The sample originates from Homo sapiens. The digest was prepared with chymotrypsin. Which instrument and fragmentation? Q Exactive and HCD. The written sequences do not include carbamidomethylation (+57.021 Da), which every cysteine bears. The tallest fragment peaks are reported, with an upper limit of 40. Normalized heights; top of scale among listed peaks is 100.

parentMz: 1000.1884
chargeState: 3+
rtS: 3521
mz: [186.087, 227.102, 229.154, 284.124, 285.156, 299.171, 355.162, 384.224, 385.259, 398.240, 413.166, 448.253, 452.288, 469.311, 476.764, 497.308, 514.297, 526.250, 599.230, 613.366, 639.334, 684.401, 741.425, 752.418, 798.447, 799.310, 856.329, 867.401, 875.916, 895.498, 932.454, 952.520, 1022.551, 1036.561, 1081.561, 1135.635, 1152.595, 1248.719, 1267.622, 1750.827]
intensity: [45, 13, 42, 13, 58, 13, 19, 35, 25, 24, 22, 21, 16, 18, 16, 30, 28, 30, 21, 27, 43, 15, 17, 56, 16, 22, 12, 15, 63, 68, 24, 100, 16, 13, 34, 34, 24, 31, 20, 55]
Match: GQVVLPGEELLLPEQEDAEGPGGAVERPL (confidence 99%)
Calculated mass: 2997.5295 Da; Cleavages seen: 19 of 28; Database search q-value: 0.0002; Protein: Exosome complex component RRP40 (EXOSC3, Q9NQT5); Protein's organism: Homo sapiens; Order not shown by the fragments: G1-Q2, P6-L10, P13-E16, P28-L29
Explained peaks: 229.154 = y2, 385.259 = y3, 514.297 = y4, 613.366 = y5, 684.401 = y6, 741.425 = y7, 798.447 = y8, 895.498 = y9, 448.253 = y9^2, 952.520 = y10, 476.764 = y10^2, 1081.561 = y11, 1152.595 = y12, 1267.622 = y13, 1750.827 = y17, 875.916 = y17^2, 932.454 = y18^2, 186.087 = b2, 285.156 = b3, 384.224 = b4, 497.308 = b5, 1022.551 = b10, 1135.635 = b11, 1248.719 = b12, 867.401 = y17-NH3^2, 469.311 = a5, 227.102 = int PE, 284.124 = int PGE, 355.162 = int PEQ, 413.166 = int PGEE, 526.250 = int PGEEL, 599.230 = int PEQED, 639.334 = int PGEELL